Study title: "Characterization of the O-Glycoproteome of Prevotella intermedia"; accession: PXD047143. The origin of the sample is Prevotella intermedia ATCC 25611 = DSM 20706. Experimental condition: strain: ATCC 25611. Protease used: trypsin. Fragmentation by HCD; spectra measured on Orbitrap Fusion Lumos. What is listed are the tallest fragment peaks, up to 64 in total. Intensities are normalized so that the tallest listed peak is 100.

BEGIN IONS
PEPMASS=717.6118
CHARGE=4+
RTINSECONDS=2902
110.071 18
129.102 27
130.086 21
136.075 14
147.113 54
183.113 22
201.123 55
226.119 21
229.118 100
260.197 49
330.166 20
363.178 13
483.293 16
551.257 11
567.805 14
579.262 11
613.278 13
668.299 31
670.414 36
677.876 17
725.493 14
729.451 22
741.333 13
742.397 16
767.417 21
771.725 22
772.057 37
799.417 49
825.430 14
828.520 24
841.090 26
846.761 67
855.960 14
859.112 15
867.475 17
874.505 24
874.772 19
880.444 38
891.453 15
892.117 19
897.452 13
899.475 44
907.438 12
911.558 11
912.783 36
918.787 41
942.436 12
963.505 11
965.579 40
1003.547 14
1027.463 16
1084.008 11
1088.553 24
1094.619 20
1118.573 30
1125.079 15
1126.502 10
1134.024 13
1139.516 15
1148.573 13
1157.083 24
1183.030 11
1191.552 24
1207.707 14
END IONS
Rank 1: IDTPQHSYQSLNEM(+15.99)LEHVENLLIK (0.99)
Modifications: oxidation on M14
Chemical formula: C125H199N33O42S
Monoisotopic mass: 2866.4171 Da
Mass error: +0.3 ppm
Explained intensity: 70%
Bond coverage: 18 of 23
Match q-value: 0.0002
Peaks accounted for: 110.071: immonium H, 129.102: y(1)-H2O, 130.086: y(1)-NH3, 136.075: immonium Y, 147.113: y(1), 201.123: a(2), 226.119: int(PQ), 229.118: b(2), 260.197: y(2), 330.166: b(3), 363.178: int(PQH), 483.293: y(8)^2, 579.262: b(10)^2, 613.278: int(PQHSY), 677.876: y(11)^2, 729.451: y(6), 741.333: int(PQHSYQ), 742.397: y(12)^2, 767.417: y(13)-CH4SO^2, 771.725: y(19)^3, 772.057: y(19)^3+i, 799.417: y(13)^2, 828.520: y(7), 846.761: y(21)^3, 855.960: y(14)^2, 867.475: y(15)-CH4SO^2, 880.444: y(22)^3, 899.475: y(15)^2, 918.787: y(23)^3, 942.436: b(8), 963.505: y(16)^2, 965.579: y(8), 1088.553: y(18)^2, 1094.619: y(9), 1125.079: y(19)-CH4SO^2, 1139.516: b(10)-H2O, 1148.573: y(19)-NH3^2, 1157.083: y(19)^2, 1183.030: b(20)-NH3^2, 1207.707: y(10)
Likely co-fragmented peptide: DAMDEGFPELAIK, 2+, precursor 718.34. Ions: 670.414: y(6), 874.505: y(8), 1003.547: y(9), 1118.573: y(10)